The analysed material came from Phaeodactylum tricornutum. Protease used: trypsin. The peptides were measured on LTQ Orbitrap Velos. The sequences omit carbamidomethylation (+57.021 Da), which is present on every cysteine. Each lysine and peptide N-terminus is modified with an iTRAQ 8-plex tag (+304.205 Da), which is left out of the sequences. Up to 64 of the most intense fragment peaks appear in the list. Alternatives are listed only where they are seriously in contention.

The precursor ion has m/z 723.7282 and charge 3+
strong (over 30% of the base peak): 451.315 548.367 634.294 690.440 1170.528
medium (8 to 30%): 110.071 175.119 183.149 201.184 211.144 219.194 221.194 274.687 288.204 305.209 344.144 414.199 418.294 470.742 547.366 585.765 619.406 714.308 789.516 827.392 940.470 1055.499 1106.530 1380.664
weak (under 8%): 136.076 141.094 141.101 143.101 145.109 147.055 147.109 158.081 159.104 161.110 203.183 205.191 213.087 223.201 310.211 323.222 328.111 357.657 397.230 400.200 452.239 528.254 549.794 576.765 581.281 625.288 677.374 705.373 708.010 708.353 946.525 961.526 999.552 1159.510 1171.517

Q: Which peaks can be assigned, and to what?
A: [(451.315, "y1"), (548.367, "y2"), (274.687, "y2^2"), (619.406, "y3"), (310.211, "y3^2"), (690.440, "y4"), (789.516, "y5"), (452.239, "b1"), (714.308, "b3"), (827.392, "b4"), (940.470, "b5"), (1055.499, "b6"), (1170.528, "b7"), (1380.664, "b9"), (1106.530, "b7-64"), (183.149, "internal-PL-28"), (211.144, "internal-PL"), (213.087, "internal-DP"), (328.111, "internal-DDP"), (344.144, "internal-LDD"), (305.209, "whole tag")]

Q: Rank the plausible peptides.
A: {"M(+15.99)M(+15.99)DLLDDPLVAAPK": "99%"}